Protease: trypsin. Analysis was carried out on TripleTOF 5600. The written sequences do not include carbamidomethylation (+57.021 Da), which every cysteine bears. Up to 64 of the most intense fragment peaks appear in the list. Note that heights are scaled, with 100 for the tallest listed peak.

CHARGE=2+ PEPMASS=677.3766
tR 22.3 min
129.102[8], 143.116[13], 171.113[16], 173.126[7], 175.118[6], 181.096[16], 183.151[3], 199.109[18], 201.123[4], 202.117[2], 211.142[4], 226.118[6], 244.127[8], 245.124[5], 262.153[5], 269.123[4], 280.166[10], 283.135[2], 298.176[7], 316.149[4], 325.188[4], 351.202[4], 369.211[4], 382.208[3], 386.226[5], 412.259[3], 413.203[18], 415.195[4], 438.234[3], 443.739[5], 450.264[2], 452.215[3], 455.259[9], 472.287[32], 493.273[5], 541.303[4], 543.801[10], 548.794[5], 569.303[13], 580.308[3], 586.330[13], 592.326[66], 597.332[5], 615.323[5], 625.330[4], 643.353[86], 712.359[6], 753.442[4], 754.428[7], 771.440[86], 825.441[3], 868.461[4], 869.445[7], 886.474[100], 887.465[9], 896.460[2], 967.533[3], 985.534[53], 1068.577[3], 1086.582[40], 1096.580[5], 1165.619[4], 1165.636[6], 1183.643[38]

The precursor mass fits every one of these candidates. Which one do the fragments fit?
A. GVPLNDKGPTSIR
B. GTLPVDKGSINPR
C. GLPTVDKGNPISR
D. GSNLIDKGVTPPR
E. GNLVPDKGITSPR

C (GLPTVDKGNPISR). Matched b and y ions stand at 1 for A, 10 for B, 17 for C, 3 for D and 1 for E.

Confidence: 99%
Labelled peaks: a2 143.116, b2 171.113, internal TV-28 173.126, y1 175.118, internal PT-18 181.096, internal LP-28 183.151, internal PT 199.109, internal TV 201.123, internal LP 211.142, internal DK 244.127, y2-17 245.124, y2 262.153, internal GNP 269.123, internal PTV-18 280.166, internal PTV 298.176, internal TVD 316.149, internal NPI 325.188, b4-18 351.202, b4 369.211, internal GNPI 382.208, y7^2 386.226, internal PTVD 413.203, internal DKGN 415.195, y8^2 443.739, b5-18 450.264, y4-17 455.259, y4 472.287, y9^2 493.273, y10^2 543.801, y5-17 569.303, y5 586.330, y11^2 592.326, y6-18 625.330, y6 643.353, y7-18 753.442, y7-17 754.428, y7 771.440, y8-18 868.461, y8-17 869.445, y8 886.474, y9-18 967.533, y9 985.534, y10-18 1068.577, y10 1086.582, y11-18 1165.636, y11 1183.643